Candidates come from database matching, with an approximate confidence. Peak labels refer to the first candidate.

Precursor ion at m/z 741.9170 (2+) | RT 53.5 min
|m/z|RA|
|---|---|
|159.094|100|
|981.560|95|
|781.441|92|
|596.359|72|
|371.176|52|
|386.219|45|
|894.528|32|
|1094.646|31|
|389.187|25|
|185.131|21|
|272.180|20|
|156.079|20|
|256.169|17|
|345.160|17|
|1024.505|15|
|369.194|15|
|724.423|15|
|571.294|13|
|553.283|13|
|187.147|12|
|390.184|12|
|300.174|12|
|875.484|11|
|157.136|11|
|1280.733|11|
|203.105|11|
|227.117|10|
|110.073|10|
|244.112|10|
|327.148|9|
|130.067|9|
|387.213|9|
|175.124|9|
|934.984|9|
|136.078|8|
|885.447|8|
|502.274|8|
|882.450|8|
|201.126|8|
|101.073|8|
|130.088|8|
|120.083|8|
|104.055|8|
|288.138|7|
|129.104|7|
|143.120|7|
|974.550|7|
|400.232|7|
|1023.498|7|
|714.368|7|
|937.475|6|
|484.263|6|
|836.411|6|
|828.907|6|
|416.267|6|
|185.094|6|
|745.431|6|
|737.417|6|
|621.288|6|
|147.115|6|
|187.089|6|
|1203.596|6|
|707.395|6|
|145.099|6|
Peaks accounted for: 159.094 is Imm-W | 981.560 is y9 | 781.441 is y7 | 596.359 is y5 | 371.176 is b3-H2O | 386.219 is y3 | 894.528 is y8 | 1094.646 is y10 | 389.187 is b3 | 272.180 is internal WL-CO | 369.194 is y3-NH3 | 724.423 is y6 | 571.294 is b5-H2O | 300.174 is internal WL | 1280.733 is y11 | 203.105 is b2 | 502.274 is b4 | 201.126 is internal LS | 101.073 is Imm-Q | 288.138 is internal TW | 484.263 is b4-H2O | 185.094 is b2-H2O | 707.395 is y6-NH3
Best candidate: TTWLSIGQPLPNR
Assignment confidence: almost certain
Runners-up: none in contention
Modified residues: none; Molecular formula: C67H107N19O19; Monoisotopic mass: 1481.7991 Da; Backbone bonds with an ion: 8 of 12; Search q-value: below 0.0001; Protein match: Dihydrofolate reductase (C122C_0592, A0A9Q3SY86); Residues: 47-59; Taxon: Leuconostoc gasicomitatum; Observed mass: 1481.819 Da

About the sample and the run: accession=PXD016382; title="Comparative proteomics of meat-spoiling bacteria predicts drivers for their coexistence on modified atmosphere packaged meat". Conditions of this sample: material: bacterial cells; medium: meat simulation medium; time: exponential growth phase. Proteolysis: trypsin. MS2 spectra: HCD, acquired on Q Exactive HF-X.